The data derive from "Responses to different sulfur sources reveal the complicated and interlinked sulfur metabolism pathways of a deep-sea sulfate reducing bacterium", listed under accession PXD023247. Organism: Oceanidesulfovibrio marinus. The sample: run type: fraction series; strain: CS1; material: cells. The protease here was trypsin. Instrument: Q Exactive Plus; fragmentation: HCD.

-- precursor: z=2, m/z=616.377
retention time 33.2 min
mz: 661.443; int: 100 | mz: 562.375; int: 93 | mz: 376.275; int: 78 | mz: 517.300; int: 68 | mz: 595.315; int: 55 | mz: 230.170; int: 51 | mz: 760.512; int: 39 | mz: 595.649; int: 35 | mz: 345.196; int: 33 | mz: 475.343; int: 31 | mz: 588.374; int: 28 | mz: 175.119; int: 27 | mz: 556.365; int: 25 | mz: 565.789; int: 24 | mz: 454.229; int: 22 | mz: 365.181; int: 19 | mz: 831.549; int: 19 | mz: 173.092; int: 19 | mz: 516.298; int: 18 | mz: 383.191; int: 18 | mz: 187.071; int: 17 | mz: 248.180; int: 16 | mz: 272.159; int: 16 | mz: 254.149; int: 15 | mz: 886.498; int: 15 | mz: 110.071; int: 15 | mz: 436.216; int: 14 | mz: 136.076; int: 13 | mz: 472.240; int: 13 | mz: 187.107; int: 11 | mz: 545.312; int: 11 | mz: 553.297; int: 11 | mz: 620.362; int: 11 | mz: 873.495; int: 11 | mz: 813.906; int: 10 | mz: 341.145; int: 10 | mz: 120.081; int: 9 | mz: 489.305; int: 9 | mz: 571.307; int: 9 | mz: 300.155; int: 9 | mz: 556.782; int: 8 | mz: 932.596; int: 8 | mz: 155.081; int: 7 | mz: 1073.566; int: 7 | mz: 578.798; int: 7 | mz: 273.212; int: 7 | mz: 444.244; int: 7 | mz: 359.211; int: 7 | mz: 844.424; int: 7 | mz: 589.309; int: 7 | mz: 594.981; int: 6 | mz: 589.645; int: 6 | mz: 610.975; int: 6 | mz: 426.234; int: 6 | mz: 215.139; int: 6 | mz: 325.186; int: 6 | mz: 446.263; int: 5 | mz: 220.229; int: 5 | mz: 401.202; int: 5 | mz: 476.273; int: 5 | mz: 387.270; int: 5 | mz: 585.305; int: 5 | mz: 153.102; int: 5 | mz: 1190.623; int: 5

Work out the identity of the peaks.
376.275 y1+; 475.343 y2+; 562.375 y3+; 661.443 y4+; 760.512 y5+; 831.549 y6+; 932.596 y7+; 187.071 b2+; 300.155 b3+; 401.202 b4+; 472.240 b5+; 571.307 b6+; 383.191 b4-H2O+; 454.229 b5-H2O+; 553.297 b6-H2O+; 272.159 a3+; 444.244 a5+; 155.081 internal-TA-H2O; 173.092 internal-TA; 187.107 internal-VS; 215.139 internal-LT; 230.170 tag ion

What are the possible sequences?
EGLTAVVSVK(tmt)
Est. probability: 99%

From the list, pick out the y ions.
y1, y2, y3, y4, y5, y6 and y7.